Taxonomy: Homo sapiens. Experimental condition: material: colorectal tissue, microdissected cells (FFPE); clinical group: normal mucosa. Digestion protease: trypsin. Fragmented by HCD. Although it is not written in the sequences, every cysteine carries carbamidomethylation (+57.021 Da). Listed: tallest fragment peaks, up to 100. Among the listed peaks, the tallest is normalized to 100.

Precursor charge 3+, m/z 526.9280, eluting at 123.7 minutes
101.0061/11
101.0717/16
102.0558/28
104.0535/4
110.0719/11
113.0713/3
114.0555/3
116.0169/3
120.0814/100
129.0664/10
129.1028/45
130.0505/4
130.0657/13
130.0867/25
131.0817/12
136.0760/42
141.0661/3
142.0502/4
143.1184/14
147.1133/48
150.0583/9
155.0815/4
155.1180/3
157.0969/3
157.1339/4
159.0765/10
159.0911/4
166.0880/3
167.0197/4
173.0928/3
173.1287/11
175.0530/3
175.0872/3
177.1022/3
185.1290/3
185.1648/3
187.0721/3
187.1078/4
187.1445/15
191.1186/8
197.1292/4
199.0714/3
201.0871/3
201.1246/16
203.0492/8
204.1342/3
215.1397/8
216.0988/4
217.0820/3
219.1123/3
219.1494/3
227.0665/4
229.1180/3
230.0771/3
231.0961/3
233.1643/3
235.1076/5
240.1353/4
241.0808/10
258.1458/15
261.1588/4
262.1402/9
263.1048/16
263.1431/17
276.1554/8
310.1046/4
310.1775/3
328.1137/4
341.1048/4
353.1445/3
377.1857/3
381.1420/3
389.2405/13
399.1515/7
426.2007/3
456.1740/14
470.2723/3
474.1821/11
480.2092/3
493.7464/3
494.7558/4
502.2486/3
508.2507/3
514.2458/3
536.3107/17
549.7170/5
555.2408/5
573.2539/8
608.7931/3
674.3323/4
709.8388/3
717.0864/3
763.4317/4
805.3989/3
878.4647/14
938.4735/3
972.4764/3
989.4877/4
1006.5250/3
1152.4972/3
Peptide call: EESAGVQDNLFLEK
Probability correct: 99%
Could also be: none in contention
Modifications: none | Chemical formula: C68H107N17O26 | Error: +3.1 ppm | Share of listed intensity explained: 55% | Protein: Nuclear factor NF-kappa-B p105 subunit (NFKB1, P19838) | Location: 491-504 | Species: Homo sapiens
Peak assignments: 147.1133 y1 +K; 276.1554 y2 +E; 389.2405 y3 +L; 536.3107 y4 +F; 763.4317 y6 +NL; 878.4647 y7 +D; 1006.5250 y8 +Q; 474.1821 b5; 573.2539 b6 +V; 129.1028 y1-H2O; 130.0867 y1-NH3; 258.1458 y2-H2O; 989.4877 y8-NH3; 494.7558 y8-H2O++; 241.0808 b2-H2O; 328.1137 b3-H2O; 399.1515 b4-H2O; 456.1740 b5-H2O; 555.2408 b6-H2O; 102.0558 a1; 231.0961 a2; 129.0664 int. AG; 131.0817 int. SA-CO; 141.0661 int. SA-H2O; 157.0969 int. GV; 159.0765 int. SA; 199.0714 int. ES-H2O; 216.0988 int. SAG; 217.0820 int. ES; 230.0771 int. DN; 233.1643 int. LF-CO; 261.1588 int. LF; 101.0717 imm(Q); 120.0814 imm(F)